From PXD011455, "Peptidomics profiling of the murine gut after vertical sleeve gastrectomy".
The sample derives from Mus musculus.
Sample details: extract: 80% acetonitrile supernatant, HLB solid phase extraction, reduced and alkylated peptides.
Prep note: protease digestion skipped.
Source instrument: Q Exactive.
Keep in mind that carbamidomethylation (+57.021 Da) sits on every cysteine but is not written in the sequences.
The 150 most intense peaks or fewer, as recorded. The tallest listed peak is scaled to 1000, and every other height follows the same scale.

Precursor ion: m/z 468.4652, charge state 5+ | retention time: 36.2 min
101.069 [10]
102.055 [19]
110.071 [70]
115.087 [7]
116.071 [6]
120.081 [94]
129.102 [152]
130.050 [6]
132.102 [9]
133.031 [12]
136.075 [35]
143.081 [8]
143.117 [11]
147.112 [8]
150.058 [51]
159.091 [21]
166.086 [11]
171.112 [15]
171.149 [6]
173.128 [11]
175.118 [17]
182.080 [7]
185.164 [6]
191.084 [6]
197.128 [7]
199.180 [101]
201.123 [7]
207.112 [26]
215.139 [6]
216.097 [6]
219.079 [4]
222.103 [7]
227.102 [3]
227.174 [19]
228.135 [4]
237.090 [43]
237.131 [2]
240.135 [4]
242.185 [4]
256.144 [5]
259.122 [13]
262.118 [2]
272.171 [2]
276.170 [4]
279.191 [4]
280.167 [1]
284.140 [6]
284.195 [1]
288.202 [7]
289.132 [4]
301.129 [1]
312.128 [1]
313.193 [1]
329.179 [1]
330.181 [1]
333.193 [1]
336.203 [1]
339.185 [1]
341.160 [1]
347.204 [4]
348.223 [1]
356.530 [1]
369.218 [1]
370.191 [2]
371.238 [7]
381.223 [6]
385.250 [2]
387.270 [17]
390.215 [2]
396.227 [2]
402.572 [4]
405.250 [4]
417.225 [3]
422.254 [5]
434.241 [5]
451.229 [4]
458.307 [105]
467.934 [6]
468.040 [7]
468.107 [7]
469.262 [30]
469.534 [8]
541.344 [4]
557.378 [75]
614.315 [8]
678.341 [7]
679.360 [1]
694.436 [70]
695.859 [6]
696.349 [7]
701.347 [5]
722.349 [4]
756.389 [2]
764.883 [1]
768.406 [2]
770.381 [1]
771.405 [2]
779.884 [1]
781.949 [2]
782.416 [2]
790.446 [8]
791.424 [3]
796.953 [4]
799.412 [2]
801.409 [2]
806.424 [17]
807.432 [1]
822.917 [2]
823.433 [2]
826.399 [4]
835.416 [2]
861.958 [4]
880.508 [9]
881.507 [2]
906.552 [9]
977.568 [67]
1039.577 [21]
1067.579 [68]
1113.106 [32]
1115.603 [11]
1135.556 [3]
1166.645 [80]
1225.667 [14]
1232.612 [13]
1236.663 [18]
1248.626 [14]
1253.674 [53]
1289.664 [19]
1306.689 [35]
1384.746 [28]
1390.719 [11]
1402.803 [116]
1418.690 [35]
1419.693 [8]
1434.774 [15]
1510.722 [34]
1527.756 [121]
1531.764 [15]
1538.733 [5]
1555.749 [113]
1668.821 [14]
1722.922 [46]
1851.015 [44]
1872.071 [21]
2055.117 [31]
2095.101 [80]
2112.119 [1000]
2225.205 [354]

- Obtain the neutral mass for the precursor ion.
  2337.290 Da, where the mass equals 5 times (m/z − 1.00728).

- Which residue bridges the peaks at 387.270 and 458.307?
  The residue mass of alanine (A) is 71.037, which matches the gap of 71.037.

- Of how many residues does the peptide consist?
  20 residues in total.

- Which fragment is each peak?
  [(2112.119, "y18"), (2225.205, "y19"), (458.307, "y4"), (199.180, "a2"), (120.081, "Imm-F"), (2095.101, "y18-NH3"), (557.378, "y5"), (694.436, "y6"), (110.071, "Imm-H"), (977.568, "y8"), (1722.922, "y14"), (1851.015, "y15"), (1306.689, "y11"), (1113.106, "y19(2+)"), (2055.117, "y17"), (159.091, "Imm-W"), (227.174, "b2"), (1289.664, "y11-NH3"), (387.270, "y3"), (175.118, "y1"), (171.112, "internal IG"), (143.117, "internal IG-CO"), (880.508, "y7"), (288.202, "y2"), (371.238, "internal KKN"), (284.140, "internal PW"), (216.097, "internal SQ"), (256.144, "internal PW-CO"), (861.958, "y14(2+)"), (289.132, "internal KC"), (279.191, "y5(2+)"), (228.135, "internal IGG"), (276.170, "internal FK"), (417.225, "internal KCK"), (262.118, "internal GGF"), (390.215, "internal GGFK"), (781.949, "y13(2+)"), (881.507, "y7 13C"), (369.218, "y9(3+)"), (333.193, "internal GFK"), (284.195, "b3")]

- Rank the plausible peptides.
  IIGGFKCKKNSQPWHVAVLR
Confidence: 99%